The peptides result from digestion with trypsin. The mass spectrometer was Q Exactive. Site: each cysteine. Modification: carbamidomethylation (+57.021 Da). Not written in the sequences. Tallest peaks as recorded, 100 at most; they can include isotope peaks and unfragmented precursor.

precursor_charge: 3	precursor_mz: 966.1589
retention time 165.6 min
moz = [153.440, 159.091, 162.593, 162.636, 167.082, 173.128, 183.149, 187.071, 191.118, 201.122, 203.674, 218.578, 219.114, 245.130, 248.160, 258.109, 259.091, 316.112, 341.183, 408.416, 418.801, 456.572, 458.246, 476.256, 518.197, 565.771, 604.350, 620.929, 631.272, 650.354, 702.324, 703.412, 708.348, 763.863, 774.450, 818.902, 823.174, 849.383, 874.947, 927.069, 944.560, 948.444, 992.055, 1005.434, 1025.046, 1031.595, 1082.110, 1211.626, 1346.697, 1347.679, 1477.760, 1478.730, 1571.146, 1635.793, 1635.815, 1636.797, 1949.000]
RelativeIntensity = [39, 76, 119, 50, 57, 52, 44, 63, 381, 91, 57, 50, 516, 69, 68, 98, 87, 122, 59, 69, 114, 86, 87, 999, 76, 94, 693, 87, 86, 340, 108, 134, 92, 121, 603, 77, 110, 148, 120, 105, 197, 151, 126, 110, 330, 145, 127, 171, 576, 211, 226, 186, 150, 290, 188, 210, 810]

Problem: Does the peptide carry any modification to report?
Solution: No, nothing to report.

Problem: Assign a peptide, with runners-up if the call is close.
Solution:
1) FAAGEEMLVTVLSAMGEESAVAVKPMTK [99%]

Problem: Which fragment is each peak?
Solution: 173.128: int(VT-CO); 187.071: int(GE); 191.118: a2; 201.122: int(VT); 219.114: b2; 245.130: int(ML); 248.160: y2; 258.109: int(AGE); 259.091: int(EE); 316.112: int(GEE); 458.246: y4-H2O; 476.256: y4; 604.350: y5; 703.412: y6; 774.450: y7; 849.383: b8; 874.947: y17++; 944.560: y9; 948.444: b9; 1031.595: y10; 1346.697: y13; 1477.760: y14; 1635.815: y16; 1949.000: y19

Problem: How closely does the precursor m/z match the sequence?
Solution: That is an error of +4.0 ppm, since the calculated m/z is 966.1550.

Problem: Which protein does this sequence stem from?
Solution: Eukaryotic translation initiation factor 5A (LOC113066161, A0A6P6MAV8, Carassius auratus), residues 128 to 155.

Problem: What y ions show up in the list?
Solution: y2, y4, y5, y6, y7, y9, y10, y13, y14, y16, y17 and y19.